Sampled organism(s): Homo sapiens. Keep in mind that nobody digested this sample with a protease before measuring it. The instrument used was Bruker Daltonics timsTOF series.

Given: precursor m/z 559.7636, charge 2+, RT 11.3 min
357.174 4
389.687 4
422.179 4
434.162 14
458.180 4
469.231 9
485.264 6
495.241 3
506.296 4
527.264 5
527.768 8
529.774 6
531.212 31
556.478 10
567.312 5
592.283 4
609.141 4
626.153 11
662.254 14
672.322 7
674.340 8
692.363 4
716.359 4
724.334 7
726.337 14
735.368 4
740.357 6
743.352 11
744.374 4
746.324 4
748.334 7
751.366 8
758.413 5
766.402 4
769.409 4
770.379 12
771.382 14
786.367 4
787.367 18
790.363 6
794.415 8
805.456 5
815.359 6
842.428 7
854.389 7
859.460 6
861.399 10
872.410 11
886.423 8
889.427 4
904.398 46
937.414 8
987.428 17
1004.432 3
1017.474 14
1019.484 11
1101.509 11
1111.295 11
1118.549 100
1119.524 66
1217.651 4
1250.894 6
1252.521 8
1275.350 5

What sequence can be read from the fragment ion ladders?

The precursor's neutral mass is 1117.513 Da, given m/z 559.7636 and charge 2+.

y ions: C-terminus first, starting mass water plus a proton (19.018):
y? 434.162: +415.144 = a gap, left open
y? 531.212: +97.050 = P
y? 662.254: +131.042 = M
y? 790.363: +128.109 = K
y? 904.398: +114.035 = N
y? 1017.474: +113.076 = L/I
Delta mass, final y ion to intact peptide (MH+): 101.05 = T

What the steps support is TLNKMP<gap 415.144>; they leave the rest open. L = Leu or Ile.

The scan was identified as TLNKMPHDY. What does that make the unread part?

The gap of 415.144 is HDY, calculated 415.149.
The whole peptide comes to 1117.523 Da, against 1117.513 measured.

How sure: very high, 99%
Interpreted peaks: y3 (434.16), b8^2 (469.23), y4 (531.21), y5 (662.25), y6 (790.36), y7 (904.40), b8 (937.41), y8 (1017.47)